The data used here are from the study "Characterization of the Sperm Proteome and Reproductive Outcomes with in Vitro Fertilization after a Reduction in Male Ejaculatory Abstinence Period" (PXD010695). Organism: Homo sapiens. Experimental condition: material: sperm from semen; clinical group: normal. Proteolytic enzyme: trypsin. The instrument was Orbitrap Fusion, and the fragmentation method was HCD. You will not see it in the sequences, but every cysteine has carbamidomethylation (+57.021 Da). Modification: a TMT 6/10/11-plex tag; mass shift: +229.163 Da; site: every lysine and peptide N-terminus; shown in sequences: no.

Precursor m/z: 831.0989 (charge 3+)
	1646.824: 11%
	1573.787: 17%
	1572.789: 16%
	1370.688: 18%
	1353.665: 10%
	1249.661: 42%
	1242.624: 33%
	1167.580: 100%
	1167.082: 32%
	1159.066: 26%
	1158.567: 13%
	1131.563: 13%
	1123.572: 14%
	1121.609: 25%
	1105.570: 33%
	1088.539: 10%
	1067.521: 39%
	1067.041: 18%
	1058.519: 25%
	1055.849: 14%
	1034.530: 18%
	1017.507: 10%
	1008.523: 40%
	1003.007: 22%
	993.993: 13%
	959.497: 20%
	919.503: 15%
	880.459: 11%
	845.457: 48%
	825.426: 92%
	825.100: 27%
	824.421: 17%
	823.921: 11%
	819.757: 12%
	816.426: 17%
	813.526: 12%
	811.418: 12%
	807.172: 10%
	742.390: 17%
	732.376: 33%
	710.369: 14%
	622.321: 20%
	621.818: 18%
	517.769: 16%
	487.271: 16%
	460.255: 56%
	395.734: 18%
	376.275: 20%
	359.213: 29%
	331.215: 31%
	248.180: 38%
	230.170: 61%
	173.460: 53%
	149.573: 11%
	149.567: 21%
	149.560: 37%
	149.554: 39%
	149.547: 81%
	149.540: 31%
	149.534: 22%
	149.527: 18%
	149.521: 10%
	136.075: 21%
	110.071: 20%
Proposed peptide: EQSGTIYLQHADEEREK
Estimated probability: 99%
PTMs: only the fixed ones | Molecular formula: C101[13C]8H173N27[15N]2O37 | Precursor mass error: -0.3 ppm | Explained intensity: 59% | Cleavages seen: 15 of 16 | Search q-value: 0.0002 | Species: Homo sapiens | Neutral mass: 2490.275 Da
Ions assigned:
	1646.824: 11% (y11)
	1573.787: 17% (b12+i)
	1572.789: 16% (b12)
	1370.688: 18% (y9)
	1353.665: 10% (y9-NH3)
	1249.661: 42% (b9)
	1242.624: 33% (y8)
	1167.580: 100% (n/a)
	1167.082: 32% (n/a)
	1159.066: 26% (n/a)
	1158.567: 13% (n/a)
	1131.563: 13% (n/a)
	1123.572: 14% (n/a)
	1121.609: 25% (b8)
	1105.570: 33% (y7)
	1088.539: 10% (y7-NH3)
	1067.521: 39% (n/a)
	1067.041: 18% (y16²⁺)
	1058.519: 25% (b16²⁺)
	1055.849: 14% (n/a)
	1034.530: 18% (y6)
	1017.507: 10% (y6-NH3)
	1008.523: 40% (b7)
	1003.007: 22% (y15²⁺)
	993.993: 13% (b15²⁺)
	959.497: 20% (y14²⁺)
	919.503: 15% (y5)
	880.459: 11% (y12²⁺)
	845.457: 48% (b6)
	825.426: 92% (precursor-NH3³⁺)
	825.100: 27% (precursor-H2O³⁺)
	824.421: 17% (y11²⁺+i)
	823.921: 11% (y11²⁺)
	819.757: 12% (n/a)
	816.426: 17% (n/a)
	813.526: 12% (n/a)
	811.418: 12% (n/a)
	807.172: 10% (n/a)
	742.390: 17% (y10²⁺)
	732.376: 33% (b5)
	710.369: 14% (n/a)
	622.321: 20% (y8²⁺+i)
	621.818: 18% (y8²⁺)
	517.769: 16% (y6²⁺)
	487.271: 16% (b2)
	460.255: 56% (y5²⁺)
	395.734: 18% (y4²⁺)
	376.275: 20% (y1)
	359.213: 29% (b1)
	331.215: 31% (y3²⁺)
	248.180: 38% (n/a)
	230.170: 61% (intact tag)
	173.460: 53% (n/a)
	149.573: 11% (n/a)
	149.567: 21% (n/a)
	149.560: 37% (n/a)
	149.554: 39% (n/a)
	149.547: 81% (n/a)
	149.540: 31% (n/a)
	149.534: 22% (n/a)
	149.527: 18% (n/a)
	149.521: 10% (n/a)
	136.075: 21% (imm Y)
	110.071: 20% (imm H)